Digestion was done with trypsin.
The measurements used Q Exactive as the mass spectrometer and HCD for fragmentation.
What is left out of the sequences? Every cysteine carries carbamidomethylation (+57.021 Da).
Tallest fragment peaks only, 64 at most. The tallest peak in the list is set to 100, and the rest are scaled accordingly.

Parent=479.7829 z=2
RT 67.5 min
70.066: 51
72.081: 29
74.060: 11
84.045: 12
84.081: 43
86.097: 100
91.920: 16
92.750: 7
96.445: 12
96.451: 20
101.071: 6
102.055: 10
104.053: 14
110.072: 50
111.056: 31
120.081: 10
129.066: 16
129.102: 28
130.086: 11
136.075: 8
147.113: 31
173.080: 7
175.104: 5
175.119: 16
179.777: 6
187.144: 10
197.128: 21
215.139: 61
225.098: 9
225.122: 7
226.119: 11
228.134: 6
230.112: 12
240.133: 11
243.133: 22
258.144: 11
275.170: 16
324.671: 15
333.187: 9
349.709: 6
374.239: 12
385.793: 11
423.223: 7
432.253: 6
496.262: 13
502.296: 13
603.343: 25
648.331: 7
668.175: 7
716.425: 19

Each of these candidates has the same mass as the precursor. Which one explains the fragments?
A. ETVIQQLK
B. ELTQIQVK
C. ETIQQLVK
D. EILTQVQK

D; EILTQVQK.

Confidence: 0.99
Fragment assignments:
  72.08 imm V
  74.06 imm T
  84.05 imm E-H2O
  84.08 imm K-NH3
  86.10 imm L/I
  101.07 imm Q
  102.06 a1
  129.10 y1-H2O
  130.09 y1-NH3
  147.11 y1
  215.14 a2
  225.12 b2-H2O
  228.13 int. QV
  230.11 int. TQ
  243.13 b2
  258.14 y2-NH3
  275.17 y2
  349.71 y6-H2O²⁺
  374.24 y3
  502.30 y4
  603.34 y5
  716.43 y6